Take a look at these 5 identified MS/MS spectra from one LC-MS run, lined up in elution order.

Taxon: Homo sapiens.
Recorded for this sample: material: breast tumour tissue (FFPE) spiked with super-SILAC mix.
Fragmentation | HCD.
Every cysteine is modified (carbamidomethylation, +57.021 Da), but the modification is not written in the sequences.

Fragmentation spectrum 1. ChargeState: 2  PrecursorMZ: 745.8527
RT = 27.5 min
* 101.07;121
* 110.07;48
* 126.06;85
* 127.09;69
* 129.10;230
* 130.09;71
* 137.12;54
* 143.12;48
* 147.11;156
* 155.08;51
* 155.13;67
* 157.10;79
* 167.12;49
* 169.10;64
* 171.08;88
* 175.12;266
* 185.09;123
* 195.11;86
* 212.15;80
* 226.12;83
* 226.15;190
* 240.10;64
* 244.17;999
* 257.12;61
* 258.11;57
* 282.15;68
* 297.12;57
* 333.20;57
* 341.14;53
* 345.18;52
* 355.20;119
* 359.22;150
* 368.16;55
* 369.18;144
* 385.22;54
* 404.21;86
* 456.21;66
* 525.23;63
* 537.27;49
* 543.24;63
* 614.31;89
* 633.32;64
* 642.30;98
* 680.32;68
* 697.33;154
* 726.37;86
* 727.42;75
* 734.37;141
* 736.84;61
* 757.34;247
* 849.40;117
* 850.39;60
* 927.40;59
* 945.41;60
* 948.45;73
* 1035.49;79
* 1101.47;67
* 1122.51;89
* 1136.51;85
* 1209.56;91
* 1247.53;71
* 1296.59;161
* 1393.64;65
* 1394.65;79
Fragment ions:
ion	m/z
imm. Q	101.07
y1-H2O	129.10
y1-NH3	130.09
y1	147.11
int(PS-CO)	157.10
a2	167.12
int(PS)	185.09
b2	195.11
int(QP)	226.12
y2-H2O	226.15
y2	244.17
b3	282.15
y3-NH3	355.20
b4	369.18
b5	456.21
b6-H2O	525.23
b6	543.24
a7	614.31
y6	633.32
b7	642.30
y14²⁺	697.33
y7	734.37
p-H2O²⁺	736.84
b8	757.34
y8	849.40
b10-H2O	927.40
b10	945.41
y9	948.45
y10	1035.49
b12-H2O	1101.47
y11	1122.51
y12	1209.56
b13	1247.53
y13	1296.59
y14	1393.64
y14 isotope	1394.65
Call: PPSSSSVDTSSSQPK [confident]
Protein's organism: Homo sapiens | Residues the ladder does not order: S11-Q13

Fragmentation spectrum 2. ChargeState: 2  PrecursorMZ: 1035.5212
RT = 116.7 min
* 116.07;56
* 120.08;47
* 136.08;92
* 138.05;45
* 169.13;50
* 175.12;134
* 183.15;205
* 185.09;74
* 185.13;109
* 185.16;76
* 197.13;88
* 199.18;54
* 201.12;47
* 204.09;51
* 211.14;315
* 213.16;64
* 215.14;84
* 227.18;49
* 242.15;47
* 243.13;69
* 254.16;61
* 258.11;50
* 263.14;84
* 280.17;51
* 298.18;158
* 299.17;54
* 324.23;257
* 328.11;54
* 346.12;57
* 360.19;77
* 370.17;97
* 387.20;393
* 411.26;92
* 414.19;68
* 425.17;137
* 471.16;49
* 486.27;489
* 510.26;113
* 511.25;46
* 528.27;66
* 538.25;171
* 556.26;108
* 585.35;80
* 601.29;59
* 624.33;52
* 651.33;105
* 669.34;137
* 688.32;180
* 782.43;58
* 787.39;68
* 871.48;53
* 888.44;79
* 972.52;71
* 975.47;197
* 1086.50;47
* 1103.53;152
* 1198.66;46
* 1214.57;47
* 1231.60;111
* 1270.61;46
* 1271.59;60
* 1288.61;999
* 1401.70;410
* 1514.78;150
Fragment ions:
ion	m/z
int(VP-CO)	169.13
int(PL-CO)	183.15
int(SP)	185.09
int(VP)	197.13
int(LL-CO)	199.18
int(TV)	201.12
int(PL)	211.14
int(LL)	227.18
int(PR)	254.16
int(SPL-H2O)	280.17
int(SPL)	298.18
int(IGQ)	299.17
int(PLL)	324.23
b3-H2O	328.11
b3	346.12
y3-NH3	370.17
y3	387.20
int(SPLL)	411.26
b4-H2O	425.17
y4	486.27
a5	528.27
b5-H2O	538.25
b5	556.26
y5	601.29
b6-H2O	651.33
b6	669.34
y6	688.32
b7	782.43
y7	787.39
y8	888.44
y9	975.47
y10-NH3	1086.50
y10	1103.53
y11-NH3	1214.57
y11	1231.60
y12-H2O	1270.61
y12-NH3	1271.59
y12	1288.61
y13	1401.70
y14	1514.78
Call: EESPLLIGQQSTVSDVPRD [confident]
Protein's organism: Homo sapiens | Residues the ladder does not order: E1-S3, P4-L5, P17-D19

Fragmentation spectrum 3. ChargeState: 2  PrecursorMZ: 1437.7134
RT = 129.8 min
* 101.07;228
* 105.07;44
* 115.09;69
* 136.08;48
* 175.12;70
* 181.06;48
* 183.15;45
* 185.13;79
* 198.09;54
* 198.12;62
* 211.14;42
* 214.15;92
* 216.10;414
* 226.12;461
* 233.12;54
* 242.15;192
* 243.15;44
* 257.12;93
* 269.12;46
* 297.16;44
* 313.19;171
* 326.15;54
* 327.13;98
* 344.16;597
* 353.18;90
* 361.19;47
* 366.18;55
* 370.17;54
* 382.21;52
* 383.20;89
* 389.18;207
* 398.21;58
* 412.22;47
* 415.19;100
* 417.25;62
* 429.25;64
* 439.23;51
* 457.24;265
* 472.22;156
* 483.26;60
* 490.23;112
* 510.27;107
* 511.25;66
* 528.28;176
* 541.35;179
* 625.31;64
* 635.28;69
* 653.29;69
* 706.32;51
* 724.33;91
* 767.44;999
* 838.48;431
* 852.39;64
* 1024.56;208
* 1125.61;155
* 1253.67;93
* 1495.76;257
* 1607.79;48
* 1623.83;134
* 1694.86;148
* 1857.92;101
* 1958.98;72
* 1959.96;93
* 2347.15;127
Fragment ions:
ion	m/z
imm. Q	101.07
imm. Y	136.08
int(PL-CO)	183.15
int(LA)	185.13
b2-H2O	198.09
int(PQ-CO)	198.12
int(PL)	211.14
int(QL-CO)	214.15
b2	216.10
int(PQ)	226.12
int(QL)	242.15
int(QQ)	257.12
int(APQ)	297.16
int(QLA)	313.19
b3-H2O	326.15
b3-NH3	327.13
b3	344.16
int(PER)	383.20
int(PQY)	389.18
int(GQQT)	415.19
a4	429.25
b4-H2O	439.23
b4	457.24
int(PQYT)	490.23
b5-H2O	510.27
b5-NH3	511.25
b5	528.28
y5	541.35
int(PQYTYA)	724.33
y7	767.44
y8	838.48
y9	1024.56
y10	1125.61
y11	1253.67
y14	1495.76
y15	1623.83
y16	1694.86
y17	1857.92
y18	1958.98
y21	2347.15
Call: SQQLAPQYTYAQGGQQTWAPERPLVG [confident]
Protein's organism: Homo sapiens | Residues the ladder does not order: S1-Q2, P6-Y8, G13-Q15, P20-E21, R22-G26

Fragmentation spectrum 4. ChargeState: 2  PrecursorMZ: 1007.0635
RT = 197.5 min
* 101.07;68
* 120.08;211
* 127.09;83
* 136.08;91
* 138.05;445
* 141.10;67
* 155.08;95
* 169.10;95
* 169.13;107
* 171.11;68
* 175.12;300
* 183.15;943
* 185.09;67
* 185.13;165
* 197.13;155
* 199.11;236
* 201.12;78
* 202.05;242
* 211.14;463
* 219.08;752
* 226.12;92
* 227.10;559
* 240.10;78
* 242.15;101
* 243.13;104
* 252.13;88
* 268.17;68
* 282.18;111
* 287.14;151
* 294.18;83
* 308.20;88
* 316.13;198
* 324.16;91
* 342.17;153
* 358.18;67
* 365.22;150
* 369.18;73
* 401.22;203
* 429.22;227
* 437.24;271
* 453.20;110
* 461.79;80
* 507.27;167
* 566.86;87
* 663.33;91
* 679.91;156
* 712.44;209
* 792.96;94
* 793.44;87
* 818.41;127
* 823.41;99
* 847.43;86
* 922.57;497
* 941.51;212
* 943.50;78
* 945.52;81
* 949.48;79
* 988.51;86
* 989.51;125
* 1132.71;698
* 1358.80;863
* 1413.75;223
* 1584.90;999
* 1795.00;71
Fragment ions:
ion	m/z
b2-CH4SO	155.08
y1	175.12
b2	219.08
b3-CH4SO	252.13
int(PLP)	308.20
b3	316.13
int(PEP)	324.16
int(M[Oxidation]PL)	358.18
b4-CH4SO	365.22
a4	401.22
b4	429.22
int(PLPE)	437.24
int(PEPE)	453.20
y10²⁺	566.86
int(PLPEPE)	663.33
y12²⁺	679.91
y6	712.44
y14²⁺	792.96
y8	922.57
y10	1132.71
y12	1358.80
y14	1584.90
Call: AM[Oxidation]PLPEPEPLPLPLEVVR [probable]
Protein's organism: Homo sapiens | Residues the ladder does not order: A1-M2, P5-E6, P7-E8, P9-L10, P11-L12, P13-V17

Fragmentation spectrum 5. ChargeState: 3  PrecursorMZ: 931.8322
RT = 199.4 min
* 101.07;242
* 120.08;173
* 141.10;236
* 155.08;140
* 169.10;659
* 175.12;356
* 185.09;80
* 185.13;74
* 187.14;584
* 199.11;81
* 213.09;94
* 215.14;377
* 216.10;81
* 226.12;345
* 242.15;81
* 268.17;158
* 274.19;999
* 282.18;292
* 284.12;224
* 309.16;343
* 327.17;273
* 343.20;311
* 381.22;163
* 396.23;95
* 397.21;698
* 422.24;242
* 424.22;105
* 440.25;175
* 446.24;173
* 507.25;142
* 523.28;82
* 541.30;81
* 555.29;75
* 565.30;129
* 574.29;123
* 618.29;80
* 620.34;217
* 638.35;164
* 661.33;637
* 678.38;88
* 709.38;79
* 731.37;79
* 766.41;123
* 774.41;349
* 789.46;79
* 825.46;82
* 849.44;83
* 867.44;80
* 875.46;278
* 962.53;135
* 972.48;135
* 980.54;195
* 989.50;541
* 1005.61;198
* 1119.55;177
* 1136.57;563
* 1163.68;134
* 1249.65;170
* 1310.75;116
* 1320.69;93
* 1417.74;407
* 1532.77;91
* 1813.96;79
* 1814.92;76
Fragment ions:
ion	m/z
imm. Q	101.07
imm. F	120.08
int(PA-CO)	141.10
int(PA)	169.10
y1	175.12
int(DP-CO)	185.09
int(AI)	185.13
a2	187.14
int(PT)	199.11
int(DP)	213.09
b2	215.14
int(NT)	216.10
int(QP)	226.12
int(IQ)	242.15
y2	274.19
int(IPA)	282.18
int(DPA)	284.12
int(QPT-H2O)	309.16
int(QPT)	327.17
b3	343.20
int(PAID)	397.21
b4-H2O	422.24
int(QPTP)	424.22
b4	440.25
y4	446.24
b5-H2O	523.28
b5	541.30
int(PAIDPA)	565.30
y5	574.29
b6-H2O	620.34
b6	638.35
y6	661.33
y13²⁺	709.38
b7	766.41
y7	774.41
b8-H2O	849.44
y8	875.46
b9-H2O	962.53
y9-NH3	972.48
b9	980.54
y9	989.50
y10-NH3	1119.55
y10	1136.57
y11	1249.65
y12	1320.69
y13	1417.74
y14	1532.77
y17	1813.96
Call: TIQPTPQTIPAIDPALFNTISQGDVR [confident]
Protein's organism: Homo sapiens | Residues the ladder does not order: T1-I2, T8-I9, P10-I12, G23-D24